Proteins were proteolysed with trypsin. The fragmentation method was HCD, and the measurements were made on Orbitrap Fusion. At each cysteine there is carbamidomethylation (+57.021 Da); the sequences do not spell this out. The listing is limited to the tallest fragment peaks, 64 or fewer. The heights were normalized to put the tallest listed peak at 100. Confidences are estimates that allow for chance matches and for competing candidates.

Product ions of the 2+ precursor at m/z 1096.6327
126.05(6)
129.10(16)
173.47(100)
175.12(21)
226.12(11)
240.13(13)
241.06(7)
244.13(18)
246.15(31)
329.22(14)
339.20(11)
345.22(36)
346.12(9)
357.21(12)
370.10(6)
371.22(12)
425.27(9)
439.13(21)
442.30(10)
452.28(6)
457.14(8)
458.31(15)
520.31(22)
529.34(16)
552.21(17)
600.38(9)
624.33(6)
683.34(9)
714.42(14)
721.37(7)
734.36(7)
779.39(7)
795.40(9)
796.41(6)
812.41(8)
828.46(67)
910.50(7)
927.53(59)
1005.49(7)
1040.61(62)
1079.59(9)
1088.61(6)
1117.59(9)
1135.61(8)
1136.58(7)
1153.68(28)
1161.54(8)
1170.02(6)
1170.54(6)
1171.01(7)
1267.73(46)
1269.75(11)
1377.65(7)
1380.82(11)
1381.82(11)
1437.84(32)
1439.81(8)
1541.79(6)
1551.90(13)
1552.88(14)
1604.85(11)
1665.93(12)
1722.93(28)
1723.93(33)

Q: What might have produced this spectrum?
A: VGSLLGNNGLNLLVNNAAIVAR (99%)

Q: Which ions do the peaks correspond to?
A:
- 129.10: a2
- 175.12: y1
- 226.12: b3-H2O
- 244.13: b3
- 246.15: y2
- 329.22: a4
- 339.20: b4-H2O
- 345.22: y3
- 357.21: b4
- 371.22: GSLL internal
- 452.28: b5-H2O
- 458.31: y4
- 529.34: y5
- 600.38: y6
- 624.33: b7-NH3
- 714.42: y7
- 795.40: b9-NH3
- 812.41: b9
- 828.46: y8
- 910.50: y9-NH3
- 927.53: y9
- 1040.61: y10
- 1135.61: b12-NH3
- 1153.68: y11
- 1267.73: y12
- 1380.82: y13
- 1381.82: y13 iso1
- 1437.84: y14
- 1551.90: y15
- 1665.93: y16
- 1722.93: y17
- 1723.93: y17 iso1

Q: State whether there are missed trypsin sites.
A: Missed cleavages: none.

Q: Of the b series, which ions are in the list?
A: b3, b4 and b9.

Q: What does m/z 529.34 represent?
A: m/z: 529.34 | Ion: y5 | Description: the last 5 residues (AIVAR), charge 1+